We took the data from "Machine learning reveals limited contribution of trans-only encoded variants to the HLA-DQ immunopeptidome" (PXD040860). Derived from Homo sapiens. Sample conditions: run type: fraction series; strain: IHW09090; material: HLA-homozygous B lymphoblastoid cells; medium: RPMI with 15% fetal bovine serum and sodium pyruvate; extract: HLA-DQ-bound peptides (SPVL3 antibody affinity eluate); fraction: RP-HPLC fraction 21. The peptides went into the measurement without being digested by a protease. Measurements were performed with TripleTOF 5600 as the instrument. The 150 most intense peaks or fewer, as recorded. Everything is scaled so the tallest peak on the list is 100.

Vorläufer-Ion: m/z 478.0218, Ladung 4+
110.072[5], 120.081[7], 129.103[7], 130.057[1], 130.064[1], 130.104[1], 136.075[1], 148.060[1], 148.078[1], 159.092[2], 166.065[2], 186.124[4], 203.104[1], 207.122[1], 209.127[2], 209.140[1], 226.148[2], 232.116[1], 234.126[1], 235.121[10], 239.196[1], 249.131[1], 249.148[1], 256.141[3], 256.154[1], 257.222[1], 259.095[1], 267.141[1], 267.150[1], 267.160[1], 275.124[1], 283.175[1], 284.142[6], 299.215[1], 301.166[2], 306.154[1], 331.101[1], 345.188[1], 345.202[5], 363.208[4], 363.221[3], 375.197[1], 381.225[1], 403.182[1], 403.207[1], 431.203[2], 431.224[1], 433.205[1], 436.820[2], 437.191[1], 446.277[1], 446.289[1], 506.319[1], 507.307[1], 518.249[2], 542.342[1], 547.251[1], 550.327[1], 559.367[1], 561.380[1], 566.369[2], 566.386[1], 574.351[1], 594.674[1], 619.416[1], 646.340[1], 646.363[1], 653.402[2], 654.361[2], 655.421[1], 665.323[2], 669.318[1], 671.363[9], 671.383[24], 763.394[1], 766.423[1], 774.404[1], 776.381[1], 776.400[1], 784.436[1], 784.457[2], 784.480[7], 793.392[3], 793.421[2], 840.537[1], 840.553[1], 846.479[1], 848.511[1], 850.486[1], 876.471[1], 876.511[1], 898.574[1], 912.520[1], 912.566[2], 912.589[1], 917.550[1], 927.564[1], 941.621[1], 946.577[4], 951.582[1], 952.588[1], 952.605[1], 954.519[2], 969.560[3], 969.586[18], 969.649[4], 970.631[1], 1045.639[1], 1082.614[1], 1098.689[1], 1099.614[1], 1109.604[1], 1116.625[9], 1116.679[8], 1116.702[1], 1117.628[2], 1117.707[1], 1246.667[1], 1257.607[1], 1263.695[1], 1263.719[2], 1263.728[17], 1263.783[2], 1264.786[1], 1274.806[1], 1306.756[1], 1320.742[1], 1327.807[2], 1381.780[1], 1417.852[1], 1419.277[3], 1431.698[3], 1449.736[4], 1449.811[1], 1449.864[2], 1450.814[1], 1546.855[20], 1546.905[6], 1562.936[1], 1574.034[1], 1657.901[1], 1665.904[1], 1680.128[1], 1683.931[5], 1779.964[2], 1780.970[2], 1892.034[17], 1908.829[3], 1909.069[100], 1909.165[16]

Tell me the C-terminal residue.
E, glutamate.

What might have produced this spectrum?
KPHPWFFGKIPRAKAE
Confidence: secure
Runners-up: -

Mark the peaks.
m/z 148.06: y1
m/z 671.38: y6
m/z 784.46: y7
m/z 912.57: y8
m/z 969.59: y9
m/z 1263.72: y11
m/z 1449.81: y12
m/z 1546.86: y13
m/z 1683.93: y14
m/z 363.21: b3
m/z 646.34: b5
m/z 793.42: b6
m/z 654.36: y6-NH3
m/z 951.58: y9-H2O
m/z 1099.61: y10-NH3
m/z 550.33: y10-NH3++
m/z 1665.90: y14-H2O
m/z 209.13: b2-NH3
m/z 345.20: b3-H2O
m/z 776.38: b6-NH3
m/z 1909.07: prec
m/z 446.28: internal FGKI
m/z 518.25: internal PHPW
m/z 665.32: internal PHPWF
m/z 763.39: internal PWFFGK
m/z 110.07: immonium H
m/z 120.08: immonium F
m/z 159.09: immonium W
m/z 952.59: y9-H2O M+1
m/z 1450.81: y12 M+1

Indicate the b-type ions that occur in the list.
b3, b5 and b6.

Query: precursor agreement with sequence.
Taking 478.0203 as the calculated m/z, the error equals +3.1 ppm.